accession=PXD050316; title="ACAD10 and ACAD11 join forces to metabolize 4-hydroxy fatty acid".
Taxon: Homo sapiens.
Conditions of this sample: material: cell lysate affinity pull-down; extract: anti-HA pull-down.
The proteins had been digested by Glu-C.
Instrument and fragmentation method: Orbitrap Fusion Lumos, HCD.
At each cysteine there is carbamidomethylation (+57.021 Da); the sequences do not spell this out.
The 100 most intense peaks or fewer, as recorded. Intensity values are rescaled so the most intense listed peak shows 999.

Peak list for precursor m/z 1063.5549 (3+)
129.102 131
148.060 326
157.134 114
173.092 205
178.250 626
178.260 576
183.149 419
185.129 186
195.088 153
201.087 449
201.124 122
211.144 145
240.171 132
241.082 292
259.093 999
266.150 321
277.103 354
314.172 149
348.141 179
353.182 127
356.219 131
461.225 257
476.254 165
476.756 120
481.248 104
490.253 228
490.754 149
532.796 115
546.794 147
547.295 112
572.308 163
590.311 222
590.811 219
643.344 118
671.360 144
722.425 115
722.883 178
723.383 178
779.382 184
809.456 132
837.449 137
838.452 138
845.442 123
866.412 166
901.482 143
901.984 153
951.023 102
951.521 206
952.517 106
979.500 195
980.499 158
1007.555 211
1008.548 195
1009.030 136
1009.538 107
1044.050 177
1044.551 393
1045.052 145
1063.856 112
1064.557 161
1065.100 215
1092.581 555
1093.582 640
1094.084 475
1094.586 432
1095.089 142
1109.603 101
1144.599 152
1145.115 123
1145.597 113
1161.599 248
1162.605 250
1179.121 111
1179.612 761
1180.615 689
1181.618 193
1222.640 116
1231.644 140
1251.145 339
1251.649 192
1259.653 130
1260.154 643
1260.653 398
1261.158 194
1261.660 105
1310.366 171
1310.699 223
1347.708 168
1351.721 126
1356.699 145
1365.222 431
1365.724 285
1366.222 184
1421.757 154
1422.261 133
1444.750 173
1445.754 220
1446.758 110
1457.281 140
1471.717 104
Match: GHGNKDGISLISPPAPFLVDAVTSSGPILAEE
Confidence: secure, 99%
Other possibilities: nothing close
Chemical formula: C142H226N36O47 | Calculated monoisotopic mass: 3187.6401 Da | Mass error: +0.9 ppm | Intensity explained: 62% | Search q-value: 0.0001 | Protein: Band 4.1-like protein 5 (EPB41L5, Q9HCM4) | Protein positions: 689-720 | Protein's organism: Homo sapiens | Precursor neutral mass: 3187.643 Da
Assignments: 148.060 = y1, 157.134 = internal-LA-CO, 173.092 = internal-AE-CO, 183.149 = internal-PI-CO, 185.129 = internal-LA, 195.088 = b2, 201.087 = internal-AE, 201.124 = internal-IS, 211.144 = internal-PI, 259.093 = y2-H2O, 266.150 = internal-PPA, 277.103 = y2, 314.172 = internal-LAE, 348.141 = y3, 353.182 = internal-SPPA, 461.225 = y4, 481.248 = b10-H2O²⁺, 490.253 = b10²⁺, 490.754 = b10²⁺ isotope, 546.794 = b11²⁺, 547.295 = b11²⁺ isotope, 572.308 = internal-PFLVD, 590.311 = b12²⁺, 590.811 = b12²⁺ isotope, 643.344 = internal-PFLVDA, 671.360 = y6, 722.883 = b15²⁺, 723.383 = b15²⁺ isotope, 779.382 = b8, 866.412 = b9, 901.482 = b18²⁺, 901.984 = b18²⁺ isotope, 951.023 = b19²⁺, 951.521 = b19²⁺ isotope, 979.500 = b10, 980.499 = b10 isotope, 1044.050 = b21²⁺, 1044.551 = y31³⁺, 1092.581 = b11, 1093.582 = b22²⁺, 1094.084 = b22²⁺ isotope, 1094.586 = b22²⁺ 2nd isotope, 1095.089 = b22²⁺ 3rd isotope, 1161.599 = b12-H2O, 1162.605 = b12-H2O isotope, 1179.121 = b24-NH3²⁺, 1179.612 = b12, 1180.615 = b12 isotope, 1181.618 = b12 2nd isotope, 1251.145 = b26-NH3²⁺, 1251.649 = b26-NH3²⁺ isotope, 1259.653 = b26²⁺, 1356.699 = b14-NH3, 1444.750 = b15, 1445.754 = b15 isotope, 1446.758 = b15 2nd isotope